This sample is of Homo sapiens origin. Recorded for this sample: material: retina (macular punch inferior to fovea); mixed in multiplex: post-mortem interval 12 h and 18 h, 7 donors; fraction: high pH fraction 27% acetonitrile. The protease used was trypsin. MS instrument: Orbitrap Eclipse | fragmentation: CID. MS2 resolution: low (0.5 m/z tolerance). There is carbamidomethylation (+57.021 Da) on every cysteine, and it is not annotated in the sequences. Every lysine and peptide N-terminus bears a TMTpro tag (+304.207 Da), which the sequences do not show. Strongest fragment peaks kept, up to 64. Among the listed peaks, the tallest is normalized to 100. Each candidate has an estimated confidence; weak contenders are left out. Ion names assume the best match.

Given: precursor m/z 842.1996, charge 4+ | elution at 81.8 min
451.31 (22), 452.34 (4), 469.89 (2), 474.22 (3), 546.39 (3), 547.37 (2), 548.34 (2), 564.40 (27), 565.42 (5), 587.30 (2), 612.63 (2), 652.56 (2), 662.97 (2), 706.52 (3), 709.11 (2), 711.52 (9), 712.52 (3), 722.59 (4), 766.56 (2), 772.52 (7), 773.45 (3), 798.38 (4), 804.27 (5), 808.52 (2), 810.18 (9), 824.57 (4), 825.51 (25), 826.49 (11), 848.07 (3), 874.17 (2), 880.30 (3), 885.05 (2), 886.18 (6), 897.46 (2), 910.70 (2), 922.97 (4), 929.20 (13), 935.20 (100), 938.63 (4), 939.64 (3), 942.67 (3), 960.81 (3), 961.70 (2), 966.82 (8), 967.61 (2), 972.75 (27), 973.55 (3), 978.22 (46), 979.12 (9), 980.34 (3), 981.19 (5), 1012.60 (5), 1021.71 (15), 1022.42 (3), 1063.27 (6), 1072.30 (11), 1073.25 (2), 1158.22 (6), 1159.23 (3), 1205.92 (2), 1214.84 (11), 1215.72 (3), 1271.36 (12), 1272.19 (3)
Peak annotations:
451.31 → y1
564.40 → y2
711.52 → y3
825.51 → y4
938.63 → y5
885.05 → b14++
978.22 → b16++
1021.71 → b17++
1072.30 → b18++
1158.22 → b20++
1214.84 → b21++
1271.36 → b22++
546.39 → y2-H2O
808.52 → y4-NH3
452.34 → y1 M+1
565.42 → y2 M+1
712.52 → y3 M+1
826.49 → y4 M+1
939.64 → y5 M+1
Putative peptide: IEPELDGSAQVTSHDASTN[+0.9840]GLINFIK (fairly high, 90%)
Formula: C135[13C]14H239N33[15N]4O50
Monoisotopic mass: 3364.7648 Da
Precursor error: +1.3 ppm
Intensity explained: 43%
Bond coverage: 10 of 25
Measured neutral mass: 3364.769 Da
Residues whose order the peaks leave open: I1-H14, D15-A16, N19-G20